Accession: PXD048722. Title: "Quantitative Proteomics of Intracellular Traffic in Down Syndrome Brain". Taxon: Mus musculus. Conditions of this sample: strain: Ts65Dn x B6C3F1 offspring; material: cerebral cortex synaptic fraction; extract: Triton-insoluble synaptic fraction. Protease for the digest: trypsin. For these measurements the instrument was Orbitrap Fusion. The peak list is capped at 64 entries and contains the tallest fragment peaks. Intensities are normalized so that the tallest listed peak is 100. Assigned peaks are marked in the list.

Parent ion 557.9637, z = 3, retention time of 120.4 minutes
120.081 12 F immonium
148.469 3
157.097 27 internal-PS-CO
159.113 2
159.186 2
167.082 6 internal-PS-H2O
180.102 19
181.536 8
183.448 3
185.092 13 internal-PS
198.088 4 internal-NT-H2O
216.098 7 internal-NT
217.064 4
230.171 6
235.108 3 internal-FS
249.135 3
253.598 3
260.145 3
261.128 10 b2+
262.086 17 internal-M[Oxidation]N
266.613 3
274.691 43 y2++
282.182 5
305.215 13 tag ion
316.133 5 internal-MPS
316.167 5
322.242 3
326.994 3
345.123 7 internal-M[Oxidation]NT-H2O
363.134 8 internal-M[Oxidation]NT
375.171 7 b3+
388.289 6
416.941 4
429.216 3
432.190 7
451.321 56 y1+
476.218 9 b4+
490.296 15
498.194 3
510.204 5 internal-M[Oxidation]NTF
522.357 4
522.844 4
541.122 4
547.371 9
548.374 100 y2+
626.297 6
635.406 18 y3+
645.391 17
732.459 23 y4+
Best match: IM[Oxidation]NTFSVMPSPK[TMTpro] (99%)
Formula: C68[13C]7H123N15[15N]2O21S2
Theoretical neutral mass: 1670.8696 Da
Share of listed intensity explained: 71%
Measured neutral mass: 1670.869 Da